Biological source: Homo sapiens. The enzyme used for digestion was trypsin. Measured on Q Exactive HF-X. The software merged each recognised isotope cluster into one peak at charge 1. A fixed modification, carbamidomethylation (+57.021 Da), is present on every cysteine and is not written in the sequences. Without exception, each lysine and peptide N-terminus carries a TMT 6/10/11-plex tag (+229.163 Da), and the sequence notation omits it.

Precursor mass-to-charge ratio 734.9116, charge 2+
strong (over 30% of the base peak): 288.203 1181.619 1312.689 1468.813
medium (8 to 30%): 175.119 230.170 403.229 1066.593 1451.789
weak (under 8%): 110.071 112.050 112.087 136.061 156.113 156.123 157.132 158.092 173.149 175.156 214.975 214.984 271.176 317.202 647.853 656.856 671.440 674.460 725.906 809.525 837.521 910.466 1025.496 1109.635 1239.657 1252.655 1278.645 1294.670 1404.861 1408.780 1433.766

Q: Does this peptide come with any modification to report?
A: No, there is none to report.

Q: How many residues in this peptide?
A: It contains 8 residues.

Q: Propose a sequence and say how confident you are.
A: SKYNDDIR
ID confidence: 99%
Competing matches: n/a

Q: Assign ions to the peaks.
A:
- 288.203: y2
- 1468.813: precursor
- 1181.619: b6
- 175.119: y1
- 1066.593: b5
- 230.170: cleaved tag
- 403.229: y3
- 271.176: y2-NH3
- 725.906: precursor-H2O^2+
- 674.460: b2
- 158.092: y1-NH3
- 317.202: b1
- 112.087: immonium R-NH3
- 837.521: b3
- 647.853: b7^2+
- 809.525: a3

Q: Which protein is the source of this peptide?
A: Mitochondrial fission 1 protein (FIS1, Q9Y3D6), residues 45 to 52.

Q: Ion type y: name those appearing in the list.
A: y1, y2 and y3.

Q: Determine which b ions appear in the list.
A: b1, b2, b3, b5, b6 and b7.